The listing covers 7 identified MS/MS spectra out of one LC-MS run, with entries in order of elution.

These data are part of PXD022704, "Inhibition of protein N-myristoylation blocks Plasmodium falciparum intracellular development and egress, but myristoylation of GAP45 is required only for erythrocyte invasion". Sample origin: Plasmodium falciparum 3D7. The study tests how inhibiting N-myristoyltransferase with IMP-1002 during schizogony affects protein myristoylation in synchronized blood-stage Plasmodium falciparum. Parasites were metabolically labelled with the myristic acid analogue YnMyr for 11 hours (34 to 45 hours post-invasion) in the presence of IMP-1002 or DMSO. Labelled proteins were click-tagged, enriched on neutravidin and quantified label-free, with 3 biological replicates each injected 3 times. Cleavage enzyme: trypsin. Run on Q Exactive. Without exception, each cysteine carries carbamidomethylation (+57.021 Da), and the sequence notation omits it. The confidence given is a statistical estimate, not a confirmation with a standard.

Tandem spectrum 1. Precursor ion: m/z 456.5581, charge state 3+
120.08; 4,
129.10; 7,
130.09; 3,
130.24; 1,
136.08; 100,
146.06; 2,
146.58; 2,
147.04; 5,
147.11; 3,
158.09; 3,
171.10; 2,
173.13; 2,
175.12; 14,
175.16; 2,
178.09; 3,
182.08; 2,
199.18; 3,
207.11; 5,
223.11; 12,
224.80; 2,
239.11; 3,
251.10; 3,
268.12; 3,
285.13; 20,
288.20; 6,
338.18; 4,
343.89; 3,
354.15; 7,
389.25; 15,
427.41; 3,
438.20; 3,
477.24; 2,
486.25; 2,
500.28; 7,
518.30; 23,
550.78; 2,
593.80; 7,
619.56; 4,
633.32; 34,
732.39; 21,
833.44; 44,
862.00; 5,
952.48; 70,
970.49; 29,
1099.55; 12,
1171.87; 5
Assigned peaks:
- y1 +R, 175.12
- y2 +I, 288.20
- y3 +T, 389.25
- y4 +E, 518.30
- y5 +D, 633.32
- y6 +V, 732.39
- y7 +T, 833.44
- y8 +H, 970.49
- b2 +YS, 251.10
- b4++ +FH, 268.12
- y1-NH3, 158.09
- y4-H2O, 500.28
- y8-H2O, 952.48
- y8-NH3++, 477.24
- y9-H2O, 1099.55
- y9-NH3++, 550.78
- y10-H2O++, 593.80
- a2, 223.11
- HT internal, 239.11
- FH internal, 285.13
- HTV internal, 338.18
- imm F, 120.08
- imm Y, 136.08
Top candidate: YSFHTVDETIR, high, 99%
Theoretical neutral mass: 1366.6517 Da; Intensity explained: 85%; Protein: Putative iron transporter (PF3D7_0104100, Q8I299)

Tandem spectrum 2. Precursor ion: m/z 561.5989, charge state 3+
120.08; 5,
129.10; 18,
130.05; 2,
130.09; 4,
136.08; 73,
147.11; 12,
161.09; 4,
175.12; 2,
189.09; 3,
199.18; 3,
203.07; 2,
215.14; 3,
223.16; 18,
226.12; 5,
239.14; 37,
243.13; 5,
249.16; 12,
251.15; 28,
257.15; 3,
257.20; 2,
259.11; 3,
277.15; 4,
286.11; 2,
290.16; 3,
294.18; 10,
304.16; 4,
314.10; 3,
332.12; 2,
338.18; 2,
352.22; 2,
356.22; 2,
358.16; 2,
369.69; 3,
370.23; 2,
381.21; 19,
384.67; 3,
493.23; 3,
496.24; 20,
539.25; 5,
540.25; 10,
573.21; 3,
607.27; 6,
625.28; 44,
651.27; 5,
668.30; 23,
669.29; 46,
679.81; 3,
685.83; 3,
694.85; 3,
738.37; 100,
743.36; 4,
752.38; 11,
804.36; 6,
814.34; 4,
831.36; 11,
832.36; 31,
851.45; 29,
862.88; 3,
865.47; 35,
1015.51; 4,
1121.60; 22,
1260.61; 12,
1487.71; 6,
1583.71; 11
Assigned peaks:
- y1 +K, 147.11
- y2 +F, 294.18
- y3 +S, 381.21
- y4 +D, 496.24
- y5 +E, 625.28
- y6 +I, 738.37
- y6++, 369.69
- y7 +I, 851.45
- b2 +HI, 251.15
- b3 +S, 338.18
- b5 +SD, 540.25
- b6 +E, 669.29
- b7 +Y, 832.36
- y1-H2O, 129.10
- y1-NH3, 130.09
- y2-NH3, 277.15
- y5-H2O, 607.27
- b6-H2O, 651.27
- b7-H2O, 814.34
- a2, 223.16
- SD internal, 203.07
- IE-CO internal, 215.14
- IE internal, 243.13
- IIE internal, 356.22
- IED internal, 358.16
- imm F, 120.08
- imm Y, 136.08
Top candidate: HISSDEYIIEDSFK, fairly high, 90%
Theoretical neutral mass: 1681.7835 Da; Intensity explained: 66%; Protein: Merozoite surface protein 1 (mspI, A3E7H4)

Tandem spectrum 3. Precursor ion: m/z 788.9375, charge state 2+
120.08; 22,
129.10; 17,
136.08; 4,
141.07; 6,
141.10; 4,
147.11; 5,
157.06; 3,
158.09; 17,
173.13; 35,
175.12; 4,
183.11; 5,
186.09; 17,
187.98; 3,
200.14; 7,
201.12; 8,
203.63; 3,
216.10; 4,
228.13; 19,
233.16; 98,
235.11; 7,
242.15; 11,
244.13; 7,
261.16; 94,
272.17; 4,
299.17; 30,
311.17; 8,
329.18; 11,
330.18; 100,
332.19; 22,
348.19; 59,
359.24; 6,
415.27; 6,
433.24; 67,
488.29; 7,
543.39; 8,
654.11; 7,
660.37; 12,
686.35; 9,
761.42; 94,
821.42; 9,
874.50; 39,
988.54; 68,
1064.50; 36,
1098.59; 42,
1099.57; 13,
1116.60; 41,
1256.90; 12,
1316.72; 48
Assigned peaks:
- y1 +K, 147.11
- y3 +AN, 332.19
- y4 +T, 433.24
- y6 +NI, 660.37
- y7 +T, 761.42
- y8 +I, 874.50
- y9 +N, 988.54
- y10 +Q, 1116.60
- b2 +IF, 261.16
- b3 +S, 348.19
- b12, 1316.72
- y1-H2O, 129.10
- y2-NH3, 244.13
- y10-H2O, 1098.59
- y10-NH3, 1099.57
- b3-H2O, 330.18
- b6-NH3, 686.35
- a2, 233.16
- AN-CO internal, 158.09
- SI-CO internal, 173.13
- SI-H2O internal, 183.11
- AN internal, 186.09
- NI-CO internal, 200.14
- SI internal, 201.12
- TN internal, 216.10
- NI internal, 228.13
- FS internal, 235.11
- IQ internal, 242.15
- SIQ-H2O internal, 311.17
- SIQ internal, 329.18
Top candidate: IFSIQNITNITANK, high, 99%
Theoretical neutral mass: 1575.8621 Da; Intensity explained: 85%; Protein: CLPTM1 domain-containing protein, putative (PF3D7_1137300, Q8IHZ2)

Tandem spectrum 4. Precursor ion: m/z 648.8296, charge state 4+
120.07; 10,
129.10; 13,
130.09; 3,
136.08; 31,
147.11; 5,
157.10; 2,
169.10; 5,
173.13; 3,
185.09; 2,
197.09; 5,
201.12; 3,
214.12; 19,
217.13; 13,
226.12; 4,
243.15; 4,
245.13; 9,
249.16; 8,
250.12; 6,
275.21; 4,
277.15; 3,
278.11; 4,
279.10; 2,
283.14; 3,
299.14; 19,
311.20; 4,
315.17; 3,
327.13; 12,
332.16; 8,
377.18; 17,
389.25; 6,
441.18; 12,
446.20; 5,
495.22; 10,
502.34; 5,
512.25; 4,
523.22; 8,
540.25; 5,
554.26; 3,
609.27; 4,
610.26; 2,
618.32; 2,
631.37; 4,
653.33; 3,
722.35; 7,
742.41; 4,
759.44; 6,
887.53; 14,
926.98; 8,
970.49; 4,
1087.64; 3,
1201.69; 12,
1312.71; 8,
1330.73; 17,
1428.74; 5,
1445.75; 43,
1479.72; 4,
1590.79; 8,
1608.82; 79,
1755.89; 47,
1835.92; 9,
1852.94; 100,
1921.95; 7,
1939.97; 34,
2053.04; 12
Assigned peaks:
- y1 +K, 147.11
- y2 +K, 275.21
- y3 +N, 389.25
- y4 +I, 502.34
- y5 +E, 631.37
- y6 +Q, 759.44
- y7 +K, 887.53
- y9 +SI, 1087.64
- y10 +N, 1201.69
- y11 +E, 1330.73
- y12 +D, 1445.75
- y13 +Y, 1608.82
- y14 +F, 1755.89
- y15 +P, 1852.94
- y15++, 926.98
- y15+++, 618.32
- y16 +S, 1939.97
- y16++, 970.49
- b2 +VN, 214.12
- b3 +Y, 377.18
- b4 +Y, 540.25
- b5 +I, 653.33
- y1-H2O, 129.10
- y1-NH3, 130.09
- y6-NH3, 742.41
- y11-H2O, 1312.71
- y12-NH3, 1428.74
- y15-NH3, 1835.92
- y16-H2O, 1921.95
- b2-NH3, 197.09
- b4-NH3, 523.22
- b6-H2O, 722.35
- a4, 512.25
- SP-CO internal, 157.10
- IS-CO internal, 173.13
- SP internal, 185.09
- IS internal, 201.12
- PF-CO internal, 217.13
- NK internal, 243.15
- PF internal, 245.13
- YI-CO internal, 249.16
- NY-CO internal, 250.12
- YI internal, 277.15
- NY internal, 278.11
- YD internal, 279.10
- YY-CO internal, 299.14
- NSI internal, 315.17
- YY internal, 327.13
- SPF internal, 332.16
- NYY internal, 441.18
- SPFY internal, 495.22
- NYYI internal, 554.26
- imm Y, 136.08
Top candidate: VNYYISPFYDENSIKQEINKK, high, 99%
Theoretical neutral mass: 2591.2908 Da; Intensity explained: 92%; Protein: Merozoite surface protein P92 (PF92, Q8ID66)

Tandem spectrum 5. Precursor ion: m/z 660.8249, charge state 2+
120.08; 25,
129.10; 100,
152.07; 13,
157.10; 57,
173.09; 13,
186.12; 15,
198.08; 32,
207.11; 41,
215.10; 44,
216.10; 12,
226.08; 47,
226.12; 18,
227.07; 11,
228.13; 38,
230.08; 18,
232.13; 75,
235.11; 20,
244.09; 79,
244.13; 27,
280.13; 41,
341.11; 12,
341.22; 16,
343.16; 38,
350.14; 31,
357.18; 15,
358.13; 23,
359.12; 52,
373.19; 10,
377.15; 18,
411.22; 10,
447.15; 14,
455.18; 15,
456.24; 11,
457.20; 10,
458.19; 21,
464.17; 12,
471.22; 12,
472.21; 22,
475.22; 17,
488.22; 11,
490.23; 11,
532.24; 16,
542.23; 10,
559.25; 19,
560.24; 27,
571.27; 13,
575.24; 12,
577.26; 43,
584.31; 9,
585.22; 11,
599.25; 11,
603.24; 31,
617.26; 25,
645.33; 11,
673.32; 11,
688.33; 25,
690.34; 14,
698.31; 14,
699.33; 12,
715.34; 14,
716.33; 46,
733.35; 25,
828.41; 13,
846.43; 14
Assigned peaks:
- y2 +NV, 232.13
- y4 +NE, 475.22
- b2 +GV, 157.10
- b3 +S, 244.13
- b7, 733.35
- b8 +L, 846.43
- y2-NH3, 215.10
- y3-H2O, 343.16
- y4-H2O, 457.20
- y4-NH3, 458.19
- y5-NH3, 571.27
- b3-H2O, 226.12
- b4-H2O, 373.19
- b5-H2O, 488.22
- b6-NH3, 603.24
- b7-H2O, 715.34
- b7-NH3, 716.33
- a2, 129.10
- NLL internal, 341.22
- SFD internal, 350.14
- LNE internal, 357.18
- NEN internal, 358.13
- FDN internal, 377.15
- DNLL internal, 456.24
- SFDN internal, 464.17
- LNEN internal, 471.22
- FDNL internal, 490.23
Top candidate: GVSFDNLLNENV, fairly high, 90%
Theoretical neutral mass: 1319.6357 Da; Intensity explained: 47%; Protein: ER lumen protein retaining receptor 1, putative (PF3D7_1330400.1, Q8IE22)

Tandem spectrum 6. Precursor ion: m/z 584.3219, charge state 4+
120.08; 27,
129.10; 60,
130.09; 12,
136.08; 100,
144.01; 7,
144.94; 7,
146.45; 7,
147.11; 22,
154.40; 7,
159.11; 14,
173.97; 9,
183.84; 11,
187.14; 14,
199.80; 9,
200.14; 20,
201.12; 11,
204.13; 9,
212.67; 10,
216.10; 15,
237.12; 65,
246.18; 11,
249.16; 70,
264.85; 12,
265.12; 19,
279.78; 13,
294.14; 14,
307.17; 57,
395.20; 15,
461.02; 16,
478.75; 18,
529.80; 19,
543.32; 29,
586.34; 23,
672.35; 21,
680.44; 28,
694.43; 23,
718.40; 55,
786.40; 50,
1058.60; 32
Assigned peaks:
- y1 +K, 147.11
- y2 +V, 246.18
- y6, 680.44
- y9 +NTY, 1058.60
- y9++, 529.80
- y10++ +L, 586.34
- y12++ +TY, 718.40
- b5, 543.32
- b6 +E, 672.35
- b7 +N, 786.40
- y1-H2O, 129.10
- y1-NH3, 130.09
- IS internal, 201.12
- NT internal, 216.10
- TY-CO internal, 237.12
- TY internal, 265.12
- imm Y, 136.08
Top candidate: KDISVENLTYLNTYHLAIVK, fairly high, 90%
Theoretical neutral mass: 2333.2631 Da; Intensity explained: 60%; Protein: Merozoite surface protein P92 (PF92, Q8ID66)

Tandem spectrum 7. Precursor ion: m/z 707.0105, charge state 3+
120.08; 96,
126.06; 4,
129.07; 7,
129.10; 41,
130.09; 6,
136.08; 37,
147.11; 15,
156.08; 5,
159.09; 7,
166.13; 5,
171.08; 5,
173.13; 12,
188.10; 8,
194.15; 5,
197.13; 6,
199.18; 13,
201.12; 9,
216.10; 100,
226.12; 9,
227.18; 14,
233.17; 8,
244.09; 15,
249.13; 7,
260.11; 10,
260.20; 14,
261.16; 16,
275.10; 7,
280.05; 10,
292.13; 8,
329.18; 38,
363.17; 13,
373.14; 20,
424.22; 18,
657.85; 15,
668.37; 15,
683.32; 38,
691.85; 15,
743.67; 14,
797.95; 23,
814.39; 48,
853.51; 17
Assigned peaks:
- y1 +K, 147.11
- y2 +N, 261.16
- y3 +Y, 424.22
- y5 +MQ, 683.32
- b2 +TN, 216.10
- b3 +I, 329.18
- b7, 814.39
- y1-H2O, 129.10
- y1-NH3, 130.09
- a2, 188.10
- IL-CO internal, 199.18
- IL internal, 227.18
- DQ internal, 244.09
- FT internal, 249.13
- MQ internal, 260.11
- QY internal, 292.13
- DQE internal, 373.14
- imm F, 120.08
- imm Y, 136.08
Top candidate: TNILDQEIFTNFMQYNK, fairly high, 90%
Theoretical neutral mass: 2118.0092 Da; Intensity explained: 71%; Protein: Uncharacterized protein (PF3D7_1410700, Q8ILY8)